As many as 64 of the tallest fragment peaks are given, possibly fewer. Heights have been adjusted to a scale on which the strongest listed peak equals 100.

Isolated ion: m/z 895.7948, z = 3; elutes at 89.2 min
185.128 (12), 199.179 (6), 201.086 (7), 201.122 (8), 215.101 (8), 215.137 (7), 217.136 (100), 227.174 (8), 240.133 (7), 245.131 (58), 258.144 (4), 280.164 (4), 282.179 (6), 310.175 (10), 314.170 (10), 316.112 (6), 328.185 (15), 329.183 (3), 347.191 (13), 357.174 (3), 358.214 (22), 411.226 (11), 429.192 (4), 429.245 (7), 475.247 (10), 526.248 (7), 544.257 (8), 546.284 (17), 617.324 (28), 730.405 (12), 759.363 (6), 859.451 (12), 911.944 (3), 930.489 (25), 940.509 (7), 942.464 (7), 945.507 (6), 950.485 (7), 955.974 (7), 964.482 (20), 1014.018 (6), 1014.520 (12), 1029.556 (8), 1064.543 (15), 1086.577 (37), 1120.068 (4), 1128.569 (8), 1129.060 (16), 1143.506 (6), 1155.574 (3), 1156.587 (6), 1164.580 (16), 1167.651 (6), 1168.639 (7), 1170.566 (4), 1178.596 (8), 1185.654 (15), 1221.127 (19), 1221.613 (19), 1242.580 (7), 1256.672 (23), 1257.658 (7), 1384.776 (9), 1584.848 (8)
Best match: MILAEDLEDAAEKAVGVAEIAAQAEK
Est. probability: 99%
Theoretical neutral mass: 2684.3579 Da
Precursor error: +1.8 ppm
Intensity explained: 68%
Backbone bonds with an ion: 18 of 25
Source protein: Succinate--CoA ligase [ADP-forming] subunit beta, mitochondrial (PHATRDRAFT_26921, B7FXA2)
Protein's organism: Phaeodactylum tricornutum
Annotation:
185.128 12 internal LA
199.179 6 internal IL-CO
201.086 7 internal AE
201.122 8 unassigned
215.101 8 unassigned
215.137 7 unassigned
217.136 100 a2+
227.174 8 internal IL
240.133 7 unassigned
245.131 58 b2+
258.144 4 y2-H2O+
280.164 4 unassigned
282.179 6 unassigned
310.175 10 unassigned
314.170 10 internal LAE
316.112 6 internal AED
328.185 15 unassigned
329.183 3 y3-H2O+
347.191 13 y3+
357.174 3 internal GVAE
358.214 22 b3+
411.226 11 unassigned
429.192 4 unassigned
429.245 7 unassigned
475.247 10 y4+
526.248 7 unassigned
544.257 8 unassigned
546.284 17 y5+
617.324 28 y6+
730.405 12 y7+
759.363 6 unassigned
859.451 12 y8+
911.944 3 unassigned
930.489 25 y9+
940.509 7 unassigned
942.464 7 unassigned
945.507 6 unassigned
950.485 7 y19++
955.974 7 unassigned
964.482 20 unassigned
1014.018 6 unassigned
1014.520 12 unassigned
1029.556 8 y10+
1064.543 15 y21++
1086.577 37 y11+
1120.068 4 y22-H2O++
1128.569 8 unassigned
1129.060 16 y22++
1143.506 6 unassigned
1155.574 3 y23-H2O++
1156.587 6 unassigned
1164.580 16 y23++
1167.651 6 unassigned
1168.639 7 unassigned
1170.566 4 unassigned
1178.596 8 unassigned
1185.654 15 y12+
1221.127 19 y24++
1221.613 19 unassigned
1242.580 7 unassigned
1256.672 23 y13+
1257.658 7 unassigned
1384.776 9 y14+
1584.848 8 y16+

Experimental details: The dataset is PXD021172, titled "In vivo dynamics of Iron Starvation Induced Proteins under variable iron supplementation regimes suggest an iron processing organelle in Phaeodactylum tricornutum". The biological source of the sample is Phaeodactylum tricornutum. Conditions of this sample: material: cells. Digestion protease: trypsin. The data come from Q Exactive Plus.